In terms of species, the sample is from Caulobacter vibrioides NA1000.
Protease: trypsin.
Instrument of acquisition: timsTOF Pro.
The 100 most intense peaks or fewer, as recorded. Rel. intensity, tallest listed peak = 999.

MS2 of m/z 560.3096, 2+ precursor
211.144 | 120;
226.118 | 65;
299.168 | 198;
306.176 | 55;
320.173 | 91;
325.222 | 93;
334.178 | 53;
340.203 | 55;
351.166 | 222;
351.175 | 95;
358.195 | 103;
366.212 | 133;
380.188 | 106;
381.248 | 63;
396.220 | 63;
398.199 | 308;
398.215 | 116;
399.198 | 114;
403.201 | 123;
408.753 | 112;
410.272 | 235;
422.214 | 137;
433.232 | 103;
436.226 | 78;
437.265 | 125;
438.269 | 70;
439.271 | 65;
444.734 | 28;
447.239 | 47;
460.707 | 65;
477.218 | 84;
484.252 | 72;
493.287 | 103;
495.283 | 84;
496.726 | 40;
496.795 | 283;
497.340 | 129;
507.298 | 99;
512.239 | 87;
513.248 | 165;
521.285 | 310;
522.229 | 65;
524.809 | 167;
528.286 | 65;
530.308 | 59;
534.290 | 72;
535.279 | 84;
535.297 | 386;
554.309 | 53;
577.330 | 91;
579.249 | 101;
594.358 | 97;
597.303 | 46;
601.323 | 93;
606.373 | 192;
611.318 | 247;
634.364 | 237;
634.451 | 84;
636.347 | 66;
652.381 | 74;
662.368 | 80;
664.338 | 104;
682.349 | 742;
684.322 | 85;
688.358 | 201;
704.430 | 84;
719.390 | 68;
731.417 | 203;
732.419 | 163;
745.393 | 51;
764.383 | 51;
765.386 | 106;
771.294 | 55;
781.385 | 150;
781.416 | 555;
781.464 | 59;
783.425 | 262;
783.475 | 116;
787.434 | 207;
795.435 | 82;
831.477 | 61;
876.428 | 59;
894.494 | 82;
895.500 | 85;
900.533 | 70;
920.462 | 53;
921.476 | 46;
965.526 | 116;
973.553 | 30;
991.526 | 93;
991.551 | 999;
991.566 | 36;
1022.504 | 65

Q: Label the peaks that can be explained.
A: {"991.551": "y9+", "682.349": "y6+", "781.416": "y7+", "398.199": "y3+", "611.318": "y5+", "422.214": "int AVNH", "380.188": "y3-H2O+", "664.338": "y6-H2O+", "594.358": "int PLVAVN", "351.175": "int VNH", "512.239": "y4+", "895.500": "y8+ isotope", "894.494": "y8+", "226.118": "b3+", "381.248": "int APLV", "764.383": "y7-NH3+", "973.553": "y9-H2O+"}

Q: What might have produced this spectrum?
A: GAPLVAVNHLE 99%

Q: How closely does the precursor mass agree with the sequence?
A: Theoretical m/z 560.3115; mass error -3.4 ppm.